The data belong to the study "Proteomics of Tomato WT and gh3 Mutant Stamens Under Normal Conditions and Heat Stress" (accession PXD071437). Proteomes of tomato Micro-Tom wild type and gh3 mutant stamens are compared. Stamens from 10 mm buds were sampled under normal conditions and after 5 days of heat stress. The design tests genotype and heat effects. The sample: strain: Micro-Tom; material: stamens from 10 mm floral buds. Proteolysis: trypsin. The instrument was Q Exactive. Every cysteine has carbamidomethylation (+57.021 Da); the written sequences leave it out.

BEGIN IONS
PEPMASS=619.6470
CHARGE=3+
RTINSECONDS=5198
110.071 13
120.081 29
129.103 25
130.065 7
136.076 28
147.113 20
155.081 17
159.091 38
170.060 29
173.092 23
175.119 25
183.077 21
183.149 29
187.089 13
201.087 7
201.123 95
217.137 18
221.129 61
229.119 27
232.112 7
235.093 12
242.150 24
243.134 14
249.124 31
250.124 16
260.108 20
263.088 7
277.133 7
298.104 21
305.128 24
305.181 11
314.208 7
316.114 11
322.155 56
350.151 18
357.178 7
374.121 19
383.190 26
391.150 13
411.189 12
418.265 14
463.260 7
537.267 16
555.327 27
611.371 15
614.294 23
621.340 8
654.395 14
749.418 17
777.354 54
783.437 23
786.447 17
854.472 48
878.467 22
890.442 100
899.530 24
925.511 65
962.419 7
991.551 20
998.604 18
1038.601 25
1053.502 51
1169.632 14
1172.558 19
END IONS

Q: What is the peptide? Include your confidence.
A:
* EADIQMMLAAEVHLGTK (high, 99%)

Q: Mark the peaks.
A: 110.07 imm H, 129.10 y1-H2O, 147.11 y1, 173.09 a2, 183.08 b2-H2O, 201.09 b2, 201.12 y4-NH3^2+, 298.10 b3-H2O, 305.18 y3, 316.11 b3, 357.18 internal-DIQ, 391.15 internal-QMM, 411.19 b4-H2O, 418.27 y4, 463.26 y9^2+, 555.33 y5, 654.40 y6, 783.44 y7, 854.47 y8, 925.51 y9, 1038.60 y10, 1169.63 y11

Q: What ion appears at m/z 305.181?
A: You are looking at y3 at m/z 305.181, which corresponds to the last 3 residues (GTK), charge 1+.